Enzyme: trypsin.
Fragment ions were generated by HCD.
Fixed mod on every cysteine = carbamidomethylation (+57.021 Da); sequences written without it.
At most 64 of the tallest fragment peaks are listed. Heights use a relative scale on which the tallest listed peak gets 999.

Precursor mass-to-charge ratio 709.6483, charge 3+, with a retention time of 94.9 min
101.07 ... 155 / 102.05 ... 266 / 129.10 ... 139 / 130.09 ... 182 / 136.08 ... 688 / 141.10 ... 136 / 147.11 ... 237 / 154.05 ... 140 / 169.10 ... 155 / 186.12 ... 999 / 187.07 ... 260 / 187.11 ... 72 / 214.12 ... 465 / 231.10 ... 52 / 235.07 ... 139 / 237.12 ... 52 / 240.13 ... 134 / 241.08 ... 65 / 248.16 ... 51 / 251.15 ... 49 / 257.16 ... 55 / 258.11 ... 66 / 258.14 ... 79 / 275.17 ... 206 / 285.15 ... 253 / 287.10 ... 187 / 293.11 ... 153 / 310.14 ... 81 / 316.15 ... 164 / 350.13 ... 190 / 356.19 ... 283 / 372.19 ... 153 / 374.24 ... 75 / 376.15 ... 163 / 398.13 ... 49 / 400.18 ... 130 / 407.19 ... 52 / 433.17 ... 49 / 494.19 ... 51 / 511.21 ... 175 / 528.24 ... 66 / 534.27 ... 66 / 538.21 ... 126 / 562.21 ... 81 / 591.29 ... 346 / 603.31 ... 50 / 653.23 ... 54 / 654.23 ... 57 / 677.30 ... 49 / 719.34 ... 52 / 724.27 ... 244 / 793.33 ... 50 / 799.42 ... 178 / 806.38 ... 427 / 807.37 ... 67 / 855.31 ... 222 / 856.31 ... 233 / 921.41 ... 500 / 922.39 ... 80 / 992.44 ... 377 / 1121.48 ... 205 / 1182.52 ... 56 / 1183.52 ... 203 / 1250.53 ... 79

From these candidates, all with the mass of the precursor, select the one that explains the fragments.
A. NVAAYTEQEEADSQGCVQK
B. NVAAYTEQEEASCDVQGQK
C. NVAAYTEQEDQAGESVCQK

The answer is A, NVAAYTEQEEADSQGCVQK. Number of matched b and y ions: 14 for A, 9 for B and 9 for C.

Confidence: 99%
Assignments: 147.11: y1 | 275.17: y2 | 374.24: y3 | 534.27: y4 | 591.29: y5 | 719.34: y6 | 806.38: y7 | 921.41: y8 | 992.44: y9 | 1121.48: y10 | 1250.53: y11 | 214.12: b2 | 285.15: b3 | 356.19: b4 | 129.10: y1-H2O | 130.09: y1-NH3 | 258.14: y2-NH3 | 186.12: a2 | 257.16: a3 | 187.07: AD internal | 231.10: TE internal | 258.11: EQ internal | 407.19: AAYT internal | 101.07: imm Q | 102.05: imm E | 136.08: imm Y